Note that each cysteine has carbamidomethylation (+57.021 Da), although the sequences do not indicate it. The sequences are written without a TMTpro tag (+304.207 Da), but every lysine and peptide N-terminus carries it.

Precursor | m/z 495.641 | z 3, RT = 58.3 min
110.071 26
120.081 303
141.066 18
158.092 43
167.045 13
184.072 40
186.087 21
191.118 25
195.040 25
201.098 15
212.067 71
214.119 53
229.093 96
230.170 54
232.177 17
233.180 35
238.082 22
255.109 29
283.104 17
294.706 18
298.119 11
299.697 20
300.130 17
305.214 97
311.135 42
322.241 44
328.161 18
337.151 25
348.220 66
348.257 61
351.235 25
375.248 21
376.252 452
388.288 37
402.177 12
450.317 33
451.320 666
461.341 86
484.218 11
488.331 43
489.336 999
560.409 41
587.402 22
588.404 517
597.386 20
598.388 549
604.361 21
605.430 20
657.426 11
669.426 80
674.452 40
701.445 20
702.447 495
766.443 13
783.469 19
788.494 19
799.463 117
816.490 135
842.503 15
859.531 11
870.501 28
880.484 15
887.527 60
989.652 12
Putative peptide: AIVNNAFK (confidence 99%)
Modifications: only the fixed ones | Elemental formula: C56[13C]14H115N13[15N]4O17 | Explained intensity: 85% | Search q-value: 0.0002 | Residues the ladder does not order: none
Explained peaks: 489.336 = b2, 451.320 = y1, 598.388 = y2, 588.404 = b3, 702.447 = b4, 376.252 = b1, 120.081 = immonium F, 816.490 = b5, 799.463 = b5-NH3, 305.214 = intact tag, 229.093 = int NN, 461.341 = a2, 669.426 = y3, 348.257 = a1, 887.527 = b6, 214.119 = int VN, 158.092 = int NA-CO, 560.409 = a3, 674.452 = a4, 870.501 = b6-NH3, 186.087 = int NA, 299.697 = y2++, 783.469 = y4, 788.494 = a5, 328.161 = int VNN, 300.130 = int NNA, 880.484 = y5-NH3, 201.098 = int NN-CO, 766.443 = y4-NH3, 859.531 = a6

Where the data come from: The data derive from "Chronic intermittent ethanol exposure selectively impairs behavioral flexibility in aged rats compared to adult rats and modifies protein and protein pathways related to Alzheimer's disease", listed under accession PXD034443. The sample analysed here came from Rattus norvegicus. Experimental condition: material: hippocampus; time: aged (70 weeks old at start); tmt mix: ethanol gavage and water gavage rats; fraction: 16. The proteins underwent trypsin digestion. Acquired on Q Exactive HF.